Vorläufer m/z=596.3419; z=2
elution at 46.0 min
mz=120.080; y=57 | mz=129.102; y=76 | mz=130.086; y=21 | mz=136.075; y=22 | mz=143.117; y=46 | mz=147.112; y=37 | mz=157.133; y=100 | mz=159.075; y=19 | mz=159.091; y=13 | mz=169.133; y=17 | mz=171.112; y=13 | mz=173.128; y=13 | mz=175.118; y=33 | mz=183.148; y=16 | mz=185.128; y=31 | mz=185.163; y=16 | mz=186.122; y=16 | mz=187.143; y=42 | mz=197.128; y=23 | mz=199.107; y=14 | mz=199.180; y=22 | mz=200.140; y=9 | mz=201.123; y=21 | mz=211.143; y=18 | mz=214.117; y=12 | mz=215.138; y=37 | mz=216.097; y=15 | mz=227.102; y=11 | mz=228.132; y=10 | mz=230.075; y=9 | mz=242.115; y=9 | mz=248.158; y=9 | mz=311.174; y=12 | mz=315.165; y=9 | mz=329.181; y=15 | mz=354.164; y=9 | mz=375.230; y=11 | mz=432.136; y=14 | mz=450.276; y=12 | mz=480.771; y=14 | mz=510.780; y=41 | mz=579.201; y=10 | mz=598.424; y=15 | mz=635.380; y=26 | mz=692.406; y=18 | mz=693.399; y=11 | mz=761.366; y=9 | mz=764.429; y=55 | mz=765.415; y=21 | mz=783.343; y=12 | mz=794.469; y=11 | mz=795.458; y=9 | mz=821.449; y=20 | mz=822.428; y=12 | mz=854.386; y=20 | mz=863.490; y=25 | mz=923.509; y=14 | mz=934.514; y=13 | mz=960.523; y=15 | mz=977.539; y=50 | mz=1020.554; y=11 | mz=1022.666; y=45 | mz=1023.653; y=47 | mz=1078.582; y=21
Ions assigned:
175.12	y1 +R
375.23	y3 +SL
635.38	y5 +FI
764.43	y6 +E
863.49	y7 +V
977.54	y8 +N
1078.58	y9 +T
215.14	b2 +IT
329.18	b3 +N
960.52	y8-NH3
197.13	b2-H2O
311.17	b3-H2O
187.14	a2
315.17	TNV internal
120.08	F immonium
Potential peptides: {"ITNVEFISLR": "99%"}
Modifications: none
Molecular formula: C54H90N14O16
Mass error: +2.8 ppm
Bonds covered: 7 of 9
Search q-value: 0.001
Precursor neutral mass: 1190.669 Da
Order not shown by the fragments: F6-I7, S8-L9

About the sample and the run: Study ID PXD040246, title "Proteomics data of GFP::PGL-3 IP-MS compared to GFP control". Taxon: Caenorhabditis elegans. Experimental condition: material: embryos; treatment: heat stress (26 °C); extract: GFP-Trap immunoprecipitation. Protein cleavage by trypsin. The mass spectrometer used was Orbitrap Exploris 480, with HCD as the fragmentation method.